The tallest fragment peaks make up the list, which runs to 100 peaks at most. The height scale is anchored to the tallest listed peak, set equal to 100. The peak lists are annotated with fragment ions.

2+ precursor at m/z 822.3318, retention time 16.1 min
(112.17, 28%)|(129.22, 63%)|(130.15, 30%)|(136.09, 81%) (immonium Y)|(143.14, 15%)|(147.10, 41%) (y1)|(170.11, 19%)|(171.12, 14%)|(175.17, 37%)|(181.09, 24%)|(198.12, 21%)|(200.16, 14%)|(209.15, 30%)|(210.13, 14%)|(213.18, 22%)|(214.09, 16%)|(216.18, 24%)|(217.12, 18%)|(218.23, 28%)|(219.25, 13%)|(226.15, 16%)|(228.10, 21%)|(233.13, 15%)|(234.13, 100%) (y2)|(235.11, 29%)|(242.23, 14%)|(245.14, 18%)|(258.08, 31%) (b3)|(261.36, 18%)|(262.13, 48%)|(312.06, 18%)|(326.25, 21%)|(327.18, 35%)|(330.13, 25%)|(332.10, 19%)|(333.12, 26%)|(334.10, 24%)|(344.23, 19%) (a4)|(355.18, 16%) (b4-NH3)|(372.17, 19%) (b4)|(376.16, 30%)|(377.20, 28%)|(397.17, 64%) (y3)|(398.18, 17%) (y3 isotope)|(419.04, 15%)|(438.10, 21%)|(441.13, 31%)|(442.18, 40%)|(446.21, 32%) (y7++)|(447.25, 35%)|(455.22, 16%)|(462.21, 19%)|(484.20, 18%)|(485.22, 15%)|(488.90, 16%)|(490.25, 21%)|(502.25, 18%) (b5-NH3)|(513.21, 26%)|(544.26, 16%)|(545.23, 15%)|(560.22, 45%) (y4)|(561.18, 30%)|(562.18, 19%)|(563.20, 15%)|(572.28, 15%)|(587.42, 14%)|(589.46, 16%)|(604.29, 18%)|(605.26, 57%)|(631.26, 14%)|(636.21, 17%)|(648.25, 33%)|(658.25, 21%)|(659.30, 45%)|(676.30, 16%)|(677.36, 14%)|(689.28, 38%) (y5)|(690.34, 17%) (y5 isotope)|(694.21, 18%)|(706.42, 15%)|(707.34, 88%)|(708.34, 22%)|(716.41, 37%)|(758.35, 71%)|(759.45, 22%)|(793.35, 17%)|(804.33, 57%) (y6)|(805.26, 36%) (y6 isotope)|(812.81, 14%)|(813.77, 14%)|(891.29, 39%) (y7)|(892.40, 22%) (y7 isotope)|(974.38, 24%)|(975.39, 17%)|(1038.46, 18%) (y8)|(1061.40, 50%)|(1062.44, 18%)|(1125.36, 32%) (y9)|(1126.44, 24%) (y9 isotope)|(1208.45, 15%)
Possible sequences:
1. SGINM(ox)SM(ox)SDEYYSK (99%)
PTMs: oxidation on M5 and oxidation on M7
Chemical formula: C67H102N16O28S2
Share of listed intensity explained: 28%
Backbone bonds with an ion: 11 of 13
Source protein: Periplasmic beta-glucosidase (bglX, P33363)
Protein positions: 313-326
Taxon: Escherichia coli
Measured neutral mass: 1642.649 Da

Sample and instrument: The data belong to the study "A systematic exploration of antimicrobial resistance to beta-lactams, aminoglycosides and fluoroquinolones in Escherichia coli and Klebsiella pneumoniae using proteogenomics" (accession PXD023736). Sample: Escherichia coli. Clinical Escherichia coli and Klebsiella pneumoniae isolates were profiled by whole genome sequencing, broth microdilution susceptibility testing and shotgun proteomics to see which antimicrobial resistance proteins can be detected by LC-MS/MS and explain resistance to beta-lactams, aminoglycosides and fluoroquinolones. Protein abundances, including porins, were compared between resistant and susceptible isolates. Overnight Mueller-Hinton II broth cultures pelleted; lysis in deoxycholate buffer with heat and sonication, reduction, alkylation, acetone precipitation, trypsin digestion; nano-LC C18 90-min gradient, Orbitrap Fusion Lumos DDA, HCD with ion trap MS/MS. The sample: material: cell pellet; medium: Mueller-Hinton II broth; time: overnight culture. The digest was prepared with trypsin. Which instrument and fragmentation? Orbitrap Fusion Lumos and HCD. Fragment m/z values are accurate only to about 0.5.